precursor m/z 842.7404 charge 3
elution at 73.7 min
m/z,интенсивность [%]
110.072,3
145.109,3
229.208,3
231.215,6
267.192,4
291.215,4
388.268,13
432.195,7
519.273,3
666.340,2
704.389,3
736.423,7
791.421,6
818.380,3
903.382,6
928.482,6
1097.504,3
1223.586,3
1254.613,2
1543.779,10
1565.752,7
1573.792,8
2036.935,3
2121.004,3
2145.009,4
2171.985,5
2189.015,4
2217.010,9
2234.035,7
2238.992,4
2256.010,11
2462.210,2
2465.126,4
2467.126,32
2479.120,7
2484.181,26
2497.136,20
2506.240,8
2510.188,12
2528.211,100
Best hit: [+144.1021]-NLM[+15.9949]FTTDNVGDVMHSAMNPK[+144.1021]
ID confidence: 90%
PTMs: an iTRAQ 4-plex tag on the N-terminus, oxidation on M3 and an iTRAQ 4-plex tag on K20; Chemical formula: C101[13C]6H172N28[15N]2O34S3; Theoretical neutral mass: 2525.1956 Da; Precursor error: +1.5 ppm; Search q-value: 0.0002; Precursor neutral mass: 2525.199 Da
Fragment ions: 291.215 -> y1 | 388.268 -> y2 | 704.389 -> y5 | 791.421 -> y6 | 928.482 -> y7 | 519.273 -> b3 | 666.340 -> b4 | 1097.504 -> b8 | 110.072 -> imm. H | 145.109 -> cleaved tag

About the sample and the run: The origin of the sample is Neisseria gonorrhoeae. Recorded for this sample: material: cells; medium: GC agar; time: 20 h growth; extract: whole-cell lysate, tryptic peptides; itraq channels: reference strain ATCC 49226 (114) and three cephalosporin-resistant clinical isolates (115, 116, 117). Digestion was done with trypsin. Measurements were performed with Q Exactive as the instrument.